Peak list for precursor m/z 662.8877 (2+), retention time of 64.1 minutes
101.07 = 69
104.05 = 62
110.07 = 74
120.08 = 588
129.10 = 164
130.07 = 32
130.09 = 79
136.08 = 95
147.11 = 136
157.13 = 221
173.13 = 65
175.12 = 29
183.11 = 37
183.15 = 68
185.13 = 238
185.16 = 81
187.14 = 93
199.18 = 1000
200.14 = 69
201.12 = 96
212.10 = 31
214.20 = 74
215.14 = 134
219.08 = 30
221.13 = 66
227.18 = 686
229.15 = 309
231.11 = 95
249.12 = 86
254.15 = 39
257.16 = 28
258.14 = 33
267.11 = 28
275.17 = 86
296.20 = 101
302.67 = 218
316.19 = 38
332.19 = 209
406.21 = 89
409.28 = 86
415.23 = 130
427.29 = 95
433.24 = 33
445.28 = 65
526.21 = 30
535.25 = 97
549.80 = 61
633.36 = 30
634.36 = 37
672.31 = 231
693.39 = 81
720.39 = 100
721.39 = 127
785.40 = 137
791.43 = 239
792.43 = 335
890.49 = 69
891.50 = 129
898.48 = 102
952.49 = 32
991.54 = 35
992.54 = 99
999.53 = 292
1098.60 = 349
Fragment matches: 199.18 = a2; 227.18 = b2; 1098.60 = y9; 999.53 = y8; 672.31 = y5; 129.10 = y1-H2O; 785.40 = y6; 147.11 = y1; 215.14 = internal TL; 898.48 = y7; 535.25 = y4; 201.12 = internal VT; 427.29 = b4; 187.14 = internal TL-CO; 406.21 = y3; 409.28 = b4-H2O; 275.17 = y2; 130.09 = y1-NH3; 110.07 = imm. H; 101.07 = imm. Q; 173.13 = internal VT-CO; 104.05 = imm. M; 549.80 = y9 2+; 183.11 = internal VT-H2O; 258.14 = y2-NH3; 526.21 = internal HEMQ; 267.11 = internal HE; 257.16 = y2-H2O
Peptide: IIVTLLHEMQK
Chance of being right: 0.50
Lower-ranked matches: ILVTLLHEMQK 0.50
The sequence fits with Ile and with Leu.
Measured neutral mass: 1323.761 Da

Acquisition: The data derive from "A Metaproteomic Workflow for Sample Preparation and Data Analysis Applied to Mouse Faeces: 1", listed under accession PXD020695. The protein sample was treated with trypsin for digestion. Fragment spectra were generated by HCD and measured on Q Exactive HF.